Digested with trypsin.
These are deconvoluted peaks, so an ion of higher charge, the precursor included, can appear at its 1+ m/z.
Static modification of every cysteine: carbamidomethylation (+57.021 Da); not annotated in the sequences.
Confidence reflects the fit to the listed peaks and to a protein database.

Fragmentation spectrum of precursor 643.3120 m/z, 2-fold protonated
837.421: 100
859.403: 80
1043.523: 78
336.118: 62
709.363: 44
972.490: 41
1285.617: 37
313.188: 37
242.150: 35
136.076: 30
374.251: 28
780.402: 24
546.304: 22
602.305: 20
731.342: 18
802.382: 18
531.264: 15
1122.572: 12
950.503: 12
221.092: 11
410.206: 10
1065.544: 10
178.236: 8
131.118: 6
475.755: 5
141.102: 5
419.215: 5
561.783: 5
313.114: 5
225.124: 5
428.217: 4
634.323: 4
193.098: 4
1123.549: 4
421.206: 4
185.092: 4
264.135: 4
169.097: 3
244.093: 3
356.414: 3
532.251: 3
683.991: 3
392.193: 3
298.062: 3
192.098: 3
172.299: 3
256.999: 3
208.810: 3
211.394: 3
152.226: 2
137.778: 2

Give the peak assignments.
374.25 = y3, 546.30 = y5, 709.36 = y6, 780.40 = y7, 837.42 = y8, 419.22 = y8^2, 950.50 = y9, 475.76 = y9^2, 1065.54 = y10, 1122.57 = y11, 561.78 = y11^2, 221.09 = b2, 336.12 = b3, 410.21 = y8-H2O^2, 193.10 = a2, 1285.62 = p, 242.15 = LGA internal, 244.09 = GDA internal, 136.08 = Y immonium

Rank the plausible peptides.
YGDLGAYGDARK, high

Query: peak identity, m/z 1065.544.
That peak, m/z 1065.544, is y10: the last 10 residues (DLGAYGDARK), charge 1+.

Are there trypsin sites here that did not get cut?
Yes: after R11 (1 in all).

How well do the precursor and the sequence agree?
The computed m/z is 643.3122; the error is therefore -0.3 ppm.

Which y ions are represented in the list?
y3, y5, y6, y7, y8, y9, y10 and y11.